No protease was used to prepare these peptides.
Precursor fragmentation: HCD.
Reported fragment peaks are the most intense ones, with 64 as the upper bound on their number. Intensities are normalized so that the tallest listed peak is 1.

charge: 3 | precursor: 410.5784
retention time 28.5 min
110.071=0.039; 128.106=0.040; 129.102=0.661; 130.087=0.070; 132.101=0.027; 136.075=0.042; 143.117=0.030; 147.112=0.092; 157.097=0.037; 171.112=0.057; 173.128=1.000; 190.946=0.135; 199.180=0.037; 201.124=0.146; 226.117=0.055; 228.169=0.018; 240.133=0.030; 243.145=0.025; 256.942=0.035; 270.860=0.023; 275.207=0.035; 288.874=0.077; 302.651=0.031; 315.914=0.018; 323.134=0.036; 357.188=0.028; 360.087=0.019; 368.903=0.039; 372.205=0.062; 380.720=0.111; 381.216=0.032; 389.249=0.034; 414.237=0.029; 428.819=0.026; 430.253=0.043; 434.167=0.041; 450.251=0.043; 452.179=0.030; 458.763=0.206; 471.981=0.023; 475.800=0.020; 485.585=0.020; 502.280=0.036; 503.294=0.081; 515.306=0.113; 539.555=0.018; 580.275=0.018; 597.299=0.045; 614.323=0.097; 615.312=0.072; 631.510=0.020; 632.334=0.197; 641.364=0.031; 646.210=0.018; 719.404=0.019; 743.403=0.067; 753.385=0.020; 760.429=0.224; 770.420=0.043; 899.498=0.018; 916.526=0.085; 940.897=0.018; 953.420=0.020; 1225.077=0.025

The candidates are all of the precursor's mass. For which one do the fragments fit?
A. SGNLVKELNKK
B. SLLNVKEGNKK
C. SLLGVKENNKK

Best fit: C
b and y ions matched in the spectrum: 3 for A, 7 for B and 12 for C.

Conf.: 0.99
Peak labels: 129.102 = y_1-H2O, 130.087 = y_1-NH3, 143.117 = LG-CO internal, 147.112 = y_1, 157.097 = GV internal, 171.112 = LG internal, 173.128 = a_2, 201.124 = b_2, 228.169 = VK internal, 243.145 = NK internal, 275.207 = y_2, 357.188 = NNK internal, 372.205 = y_6-NH3++, 380.720 = y_6++, 389.249 = y_3, 414.237 = GVKE internal, 430.253 = y_7++, 450.251 = y_8-NH3++, 458.763 = y_8++, 503.294 = y_4, 515.306 = y_9++, 614.323 = y_5-H2O, 615.312 = y_5-NH3, 632.334 = y_5, 743.403 = y_6-NH3, 760.429 = y_6, 899.498 = y_8-NH3, 916.526 = y_8